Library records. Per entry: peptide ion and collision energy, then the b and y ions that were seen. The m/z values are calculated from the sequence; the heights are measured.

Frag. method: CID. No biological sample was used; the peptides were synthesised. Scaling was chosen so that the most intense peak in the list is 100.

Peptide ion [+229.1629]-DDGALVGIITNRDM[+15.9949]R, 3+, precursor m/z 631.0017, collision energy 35
(322.154 8%) y(2)+
(460.224 2%) b(2)+
(588.283 1%) b(4)+
(701.367 2%) b(5)+
(716.390 2%) y(13)++
(773.904 1%) y(14)++
(785.425 100%) b(13)++
(800.435 1%) b(6)+
(808.373 1%) y(6)+
(857.457 2%) b(7)+
(858.943 3%) b(14)++

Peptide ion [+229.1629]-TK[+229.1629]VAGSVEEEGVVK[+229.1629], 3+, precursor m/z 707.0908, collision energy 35
(287.710 1%) y(3)++
(316.221 1%) y(4)++
(331.218 4%) b(1)+
(344.742 4%) b(2)++
(376.276 40%) y(1)+
(380.742 6%) y(5)++
(394.276 7%) b(3)++
(429.794 13%) b(4)++
(445.263 2%) y(6)++
(458.305 6%) b(5)++
(475.344 66%) y(2)+
(501.821 30%) b(6)++
(509.785 1%) y(7)++
(551.355 36%) b(7)++
(559.319 2%) y(8)++
(574.413 16%) y(3)+
(602.835 8%) y(9)++
(615.877 44%) b(8)++
(631.434 66%) y(4)+
(666.864 16%) y(11)++
(680.398 95%) b(9)++
(688.476 15%) b(2)+
(716.398 1%) y(12)++
(744.919 91%) b(10)++
(760.477 24%) y(5)+
(773.430 100%) b(11)++
(787.544 5%) b(3)+
(822.964 49%) b(12)++
(858.581 7%) b(4)+
(872.498 31%) b(13)++
(889.519 21%) y(6)+
(895.027 5%) y(13)++
(915.603 3%) b(5)+
(1002.635 5%) b(6)+
(1018.562 15%) y(7)+
(1101.703 4%) b(7)+
(1117.630 3%) y(8)+
(1204.662 2%) y(9)+
(1230.746 3%) b(8)+
(1261.684 3%) y(10)+
(1332.721 2%) y(11)+
(1359.788 1%) b(9)+

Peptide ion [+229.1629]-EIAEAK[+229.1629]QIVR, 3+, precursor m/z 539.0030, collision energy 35
(175.119 15%) y(1)+
(274.187 2%) y(2)+
(359.213 15%) b(1)+
(387.271 2%) y(3)+
(436.798 1%) y(5)++
(472.297 66%) b(2)+
(515.330 5%) y(4)+
(543.334 11%) b(3)+
(550.839 32%) b(6)++
(572.356 14%) y(8)++
(614.869 66%) b(7)++
(628.898 37%) y(9)++
(671.411 83%) b(8)++
(672.377 41%) b(4)+
(720.945 100%) b(9)++
(743.414 7%) b(5)+
(943.625 2%) y(6)+
(1072.668 1%) y(7)+
(1100.672 1%) b(6)+
(1143.705 1%) y(8)+

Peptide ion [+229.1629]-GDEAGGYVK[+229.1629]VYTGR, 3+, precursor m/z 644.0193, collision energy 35
(287.192 3%) b(1)+
(333.188 4%) y(3)+
(402.219 38%) b(2)+
(476.793 7%) y(6)++
(496.251 13%) y(4)+
(526.327 9%) y(7)++
(531.261 24%) b(3)+
(595.320 16%) y(5)+
(602.298 9%) b(4)+
(607.858 19%) y(8)++
(636.369 4%) y(9)++
(659.320 7%) b(5)+
(664.880 16%) y(10)++
(668.369 65%) b(9)++
(700.398 73%) y(11)++
(716.341 20%) b(6)+
(717.903 41%) b(10)++
(764.920 100%) y(12)++
(799.435 39%) b(11)++
(822.433 12%) y(13)++
(849.959 12%) b(12)++
(878.470 56%) b(13)++
(879.405 46%) b(7)+
(952.578 5%) y(6)+
(978.473 6%) b(8)+
(1051.646 2%) y(7)+
(1271.731 2%) y(9)+
(1328.752 2%) y(10)+
(1335.731 1%) b(9)+

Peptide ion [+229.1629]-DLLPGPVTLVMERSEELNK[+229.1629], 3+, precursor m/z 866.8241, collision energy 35
(345.197 13%) b(1)+
(376.276 5%) y(1)+
(458.281 15%) b(2)+
(490.319 2%) y(2)+
(552.814 6%) y(7)++
(571.365 29%) b(3)+
(603.403 7%) y(3)+
(725.440 3%) b(5)+
(732.445 7%) y(4)+
(788.932 3%) y(11)++
(822.492 2%) b(6)+
(825.976 2%) b(13)++
(839.456 5%) y(12)++
(921.561 2%) b(7)+
(934.013 8%) b(15)++
(937.516 2%) y(14)++
(948.520 5%) y(6)+
(966.027 6%) y(15)++
(998.535 10%) b(16)++
(1014.553 100%) y(16)++
(1022.608 2%) b(8)+
(1055.077 2%) b(17)++
(1071.095 12%) y(17)++
(1104.621 2%) y(7)+
(1112.098 6%) b(18)++
(1127.638 10%) y(18)++
(1135.692 2%) b(9)+
(1234.761 2%) b(10)+
(1365.801 1%) b(11)+
(1494.844 2%) b(12)+
(1874.026 1%) y(14)+

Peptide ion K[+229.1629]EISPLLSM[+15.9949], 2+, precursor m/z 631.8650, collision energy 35
(253.085 20%) y(2)+
(366.169 10%) y(3)+
(392.742 1%) b(5)++
(449.284 4%) b(6)++
(487.308 3%) b(2)+
(505.826 15%) b(7)++
(549.342 37%) b(8)++
(576.306 35%) y(5)+
(600.392 100%) b(3)+
(663.338 8%) y(6)+
(687.424 35%) b(4)+
(776.422 2%) y(7)+
(897.561 21%) b(6)+
(1010.645 47%) b(7)+
(1097.677 12%) b(8)+

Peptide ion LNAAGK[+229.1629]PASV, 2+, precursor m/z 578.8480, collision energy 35
(205.118 3%) y(2)+
(228.134 6%) b(2)+
(299.171 11%) b(3)+
(370.208 8%) b(4)+
(373.208 64%) y(4)+
(392.748 2%) b(6)++
(394.247 1%) y(6)++
(427.230 2%) b(5)+
(429.766 3%) y(7)++
(441.274 3%) b(7)++
(465.285 20%) y(8)++
(476.793 26%) b(8)++
(520.309 23%) b(9)++
(522.306 4%) y(9)++
(730.466 6%) y(5)+
(784.488 100%) b(6)+
(787.488 34%) y(6)+
(858.525 16%) y(7)+
(929.562 8%) y(8)+
(952.578 1%) b(8)+

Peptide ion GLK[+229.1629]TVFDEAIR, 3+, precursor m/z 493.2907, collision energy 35
(171.113 1%) b(2)+
(175.119 3%) y(1)+
(288.203 2%) y(2)+
(315.213 4%) b(4)++
(359.240 2%) y(3)+
(364.747 58%) b(5)++
(375.693 12%) y(6)++
(425.227 2%) y(7)++
(438.281 5%) b(6)++
(475.751 4%) y(8)++
(488.283 2%) y(4)+
(528.371 19%) b(3)+
(560.316 1%) b(8)++
(595.835 2%) b(9)++
(603.310 9%) y(5)+
(629.418 3%) b(4)+
(652.377 3%) b(10)++
(654.380 4%) y(9)++
(728.487 6%) b(5)+
(750.378 100%) y(6)+
(849.446 2%) y(7)+

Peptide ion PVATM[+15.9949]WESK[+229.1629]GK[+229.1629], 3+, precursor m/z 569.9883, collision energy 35
(197.128 8%) b(2)+
(268.166 7%) b(3)+
(369.213 4%) b(4)+
(376.276 7%) y(1)+
(433.297 25%) y(2)+
(439.297 32%) y(4)++
(503.818 17%) y(5)++
(516.249 9%) b(5)+
(596.858 48%) y(6)++
(638.334 29%) b(9)++
(666.845 5%) b(10)++
(670.376 25%) y(7)++
(702.328 5%) b(6)+
(720.900 38%) y(8)++
(756.418 100%) y(9)++
(805.952 5%) y(10)++
(831.371 3%) b(7)+
(918.403 9%) b(8)+

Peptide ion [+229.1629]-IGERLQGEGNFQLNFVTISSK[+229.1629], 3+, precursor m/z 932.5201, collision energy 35
(343.254 5%) b(1)+
(376.276 11%) y(1)+
(463.308 20%) y(2)+
(463.785 3%) b(6)++
(492.295 1%) b(7)++
(529.318 5%) b(3)+
(550.340 66%) y(3)+
(556.817 18%) b(8)++
(585.327 1%) b(9)++
(642.349 10%) b(10)++
(663.424 31%) y(4)+
(685.419 4%) b(4)+
(715.883 12%) b(11)++
(756.935 2%) y(11)++
(764.472 90%) y(5)+
(779.912 61%) b(12)++
(798.503 5%) b(5)+
(813.956 2%) y(12)++
(836.454 27%) b(13)++
(842.467 7%) y(13)++
(863.540 45%) y(6)+
(893.476 46%) b(14)++
(935.499 3%) y(15)++
(967.010 89%) b(15)++
(983.584 2%) b(7)+
(999.528 2%) y(16)++
(1010.608 18%) y(7)+
(1016.544 100%) b(16)++
(1056.070 2%) y(17)++
(1067.068 46%) b(17)++
(1112.626 8%) b(8)+
(1123.610 21%) b(18)++
(1124.651 32%) y(8)+
(1134.121 8%) y(18)++
(1167.126 21%) b(19)++
(1169.648 1%) b(9)+
(1198.642 1%) y(19)++
(1210.642 6%) b(20)++
(1227.153 17%) y(20)++
(1237.735 10%) y(9)+
(1283.691 13%) b(10)+
(1365.794 3%) y(10)+
(1430.759 4%) b(11)+
(1558.818 4%) b(12)+
(1671.902 4%) b(13)+
(1683.927 4%) y(13)+
(1785.944 2%) b(14)+